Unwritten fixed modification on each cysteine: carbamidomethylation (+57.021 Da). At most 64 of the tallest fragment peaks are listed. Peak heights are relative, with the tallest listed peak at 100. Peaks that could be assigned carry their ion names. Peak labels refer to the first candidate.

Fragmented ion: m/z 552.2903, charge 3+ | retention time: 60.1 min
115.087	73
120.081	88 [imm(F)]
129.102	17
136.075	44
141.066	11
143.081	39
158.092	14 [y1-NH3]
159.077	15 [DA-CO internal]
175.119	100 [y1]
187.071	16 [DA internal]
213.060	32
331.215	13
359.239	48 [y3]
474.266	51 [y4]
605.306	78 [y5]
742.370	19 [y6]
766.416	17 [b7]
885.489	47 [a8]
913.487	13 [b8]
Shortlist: {"IGDRPINFHMDALR": "90%"}
Modified residues: none
Intensity explained: 69%
Bonds covered: 6 of 13
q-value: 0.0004
Neutral mass: 1653.849 Da
Stretches of unproven order: I1-N7, A12-L13

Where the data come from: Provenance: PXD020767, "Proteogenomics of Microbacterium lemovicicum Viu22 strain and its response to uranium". This sample is of Microbacterium sp. LEw-1055 origin. Shotgun proteomics of the bacterium Microbacterium lemovicicum Viu22 exposed to 10 µM uranyl nitrate versus an untreated control, sampled at 30 min, 4 h and 24 h. Proteins were identified against a database derived from the strain's complete genome. Conditions of this sample: strain: Viu22. Proteins were proteolysed with trypsin. Instrument of acquisition: Q Exactive HF.